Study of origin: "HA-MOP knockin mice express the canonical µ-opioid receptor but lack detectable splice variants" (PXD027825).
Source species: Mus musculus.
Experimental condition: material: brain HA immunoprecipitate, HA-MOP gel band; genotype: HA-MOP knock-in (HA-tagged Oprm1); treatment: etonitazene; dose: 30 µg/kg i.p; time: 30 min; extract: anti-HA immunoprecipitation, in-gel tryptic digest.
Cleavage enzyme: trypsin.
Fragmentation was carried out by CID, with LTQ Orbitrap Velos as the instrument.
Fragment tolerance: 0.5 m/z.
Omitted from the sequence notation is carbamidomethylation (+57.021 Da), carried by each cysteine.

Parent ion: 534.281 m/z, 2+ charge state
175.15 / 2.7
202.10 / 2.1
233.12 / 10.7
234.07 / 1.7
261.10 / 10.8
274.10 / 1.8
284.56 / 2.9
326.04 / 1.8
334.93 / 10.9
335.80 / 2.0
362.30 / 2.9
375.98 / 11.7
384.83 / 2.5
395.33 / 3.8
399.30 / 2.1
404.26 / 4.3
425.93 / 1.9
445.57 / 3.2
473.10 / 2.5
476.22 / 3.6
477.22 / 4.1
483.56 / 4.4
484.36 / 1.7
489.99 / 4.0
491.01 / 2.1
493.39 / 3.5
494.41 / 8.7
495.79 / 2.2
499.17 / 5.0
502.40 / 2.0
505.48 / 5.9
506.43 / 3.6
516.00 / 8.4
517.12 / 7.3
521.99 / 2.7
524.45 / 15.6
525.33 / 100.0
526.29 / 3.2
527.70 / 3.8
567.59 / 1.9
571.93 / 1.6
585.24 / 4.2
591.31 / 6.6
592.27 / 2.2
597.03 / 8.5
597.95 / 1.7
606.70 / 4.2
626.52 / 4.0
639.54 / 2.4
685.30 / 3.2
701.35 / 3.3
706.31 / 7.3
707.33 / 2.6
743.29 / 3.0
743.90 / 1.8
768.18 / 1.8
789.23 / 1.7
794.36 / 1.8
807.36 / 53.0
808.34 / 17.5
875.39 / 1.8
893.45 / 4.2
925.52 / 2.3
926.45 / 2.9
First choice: FLTDGM[+15.9949]LVR (firm)
Modified residues: oxidation on M6
Formula: C47H78N12O14S
Bond coverage: 5 of 8
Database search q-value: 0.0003
Source protein: Probable ATP-dependent RNA helicase DHX35 (Dhx35, A2ACQ1)
Taxon: Mus musculus
Observed mass: 1066.547 Da
Residues whose order the peaks leave open: F1-L2, G5-L7
Marked peaks:
175.15: y1
233.12: a2
261.10: b2
362.30: b3
404.26: y7 2+
477.22: b4
525.33: parent-H2O 2+
591.31: y5
592.27: y5 isotope
706.31: y6
707.33: y6 isotope
794.36: b7
807.36: y7
808.34: y7 isotope
875.39: b8-H2O
893.45: b8